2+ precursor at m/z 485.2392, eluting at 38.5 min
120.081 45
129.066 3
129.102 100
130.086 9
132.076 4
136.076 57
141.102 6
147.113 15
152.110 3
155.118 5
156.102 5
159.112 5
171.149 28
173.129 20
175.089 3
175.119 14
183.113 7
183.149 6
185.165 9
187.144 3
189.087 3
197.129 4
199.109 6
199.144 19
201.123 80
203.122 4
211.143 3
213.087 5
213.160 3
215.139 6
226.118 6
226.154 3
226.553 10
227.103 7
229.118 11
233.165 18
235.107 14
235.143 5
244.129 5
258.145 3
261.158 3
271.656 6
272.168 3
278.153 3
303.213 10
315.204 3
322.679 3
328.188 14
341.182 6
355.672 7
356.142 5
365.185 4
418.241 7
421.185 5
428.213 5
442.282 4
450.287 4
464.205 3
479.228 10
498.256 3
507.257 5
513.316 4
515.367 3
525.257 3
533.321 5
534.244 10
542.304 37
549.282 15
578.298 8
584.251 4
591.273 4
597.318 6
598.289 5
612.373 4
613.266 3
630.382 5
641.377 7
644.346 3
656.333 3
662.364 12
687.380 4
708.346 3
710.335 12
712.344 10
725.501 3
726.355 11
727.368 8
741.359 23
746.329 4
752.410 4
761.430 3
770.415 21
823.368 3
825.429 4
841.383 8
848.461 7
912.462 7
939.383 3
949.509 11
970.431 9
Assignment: DIYVNSMK
Chance of being right: 99%
Share of listed intensity explained: 33%
Organism: Fervidobacterium pennivorans
Precursor neutral mass: 968.464 Da
Stretches of unproven order: D1-I2
Matched peaks: 147.113 y1, 278.153 y2, 365.185 y3, 479.228 y4, 578.298 y5, 741.359 y6, 229.118 b2, 823.368 b7, 129.102 y1-H2O, 130.086 y1-NH3, 201.123 a2, 136.076 Y immonium

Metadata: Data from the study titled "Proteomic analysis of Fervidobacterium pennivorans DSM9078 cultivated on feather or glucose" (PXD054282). The sample was obtained from Fervidobacterium pennivorans DSM 9078. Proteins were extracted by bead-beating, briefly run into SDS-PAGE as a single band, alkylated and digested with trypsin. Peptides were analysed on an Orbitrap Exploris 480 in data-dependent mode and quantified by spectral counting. Sample details: strain: DSM 9078; genome: CP003260. Protein digestion was performed with trypsin. The instrument was Orbitrap Exploris 480.